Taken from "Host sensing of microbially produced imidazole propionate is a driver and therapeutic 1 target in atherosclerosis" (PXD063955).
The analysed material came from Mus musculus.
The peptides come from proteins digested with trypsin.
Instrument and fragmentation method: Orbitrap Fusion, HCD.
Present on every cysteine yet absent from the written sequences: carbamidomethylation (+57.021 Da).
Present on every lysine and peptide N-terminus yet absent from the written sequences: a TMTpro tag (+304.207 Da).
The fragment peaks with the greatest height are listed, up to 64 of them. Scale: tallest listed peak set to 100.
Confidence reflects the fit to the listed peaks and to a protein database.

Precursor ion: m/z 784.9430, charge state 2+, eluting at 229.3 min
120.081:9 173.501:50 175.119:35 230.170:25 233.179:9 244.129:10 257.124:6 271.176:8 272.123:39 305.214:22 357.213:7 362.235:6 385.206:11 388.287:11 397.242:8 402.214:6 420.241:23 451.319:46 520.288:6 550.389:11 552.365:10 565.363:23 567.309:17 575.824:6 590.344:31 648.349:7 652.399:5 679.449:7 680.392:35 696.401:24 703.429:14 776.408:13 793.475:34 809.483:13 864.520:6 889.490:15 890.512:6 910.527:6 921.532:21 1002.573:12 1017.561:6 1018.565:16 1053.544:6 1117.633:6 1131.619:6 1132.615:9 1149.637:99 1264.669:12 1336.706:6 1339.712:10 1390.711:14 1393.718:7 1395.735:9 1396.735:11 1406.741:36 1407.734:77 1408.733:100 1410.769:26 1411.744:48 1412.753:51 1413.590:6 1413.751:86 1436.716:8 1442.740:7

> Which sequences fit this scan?
DFLLQQTMLR
Probability: 99%

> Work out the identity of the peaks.
120.081 (immonium F) | 175.119 (y1) | 271.176 (y2-NH3) | 305.214 (whole tag) | 402.214 (y3-NH3) | 420.241 (b1) | 520.288 (y4) | 567.309 (b2) | 648.349 (y5) | 652.399 (a3) | 680.392 (b3) | 776.408 (y6) | 793.475 (b4) | 889.490 (y7) | 921.532 (b5) | 1002.573 (y8) | 1149.637 (y9)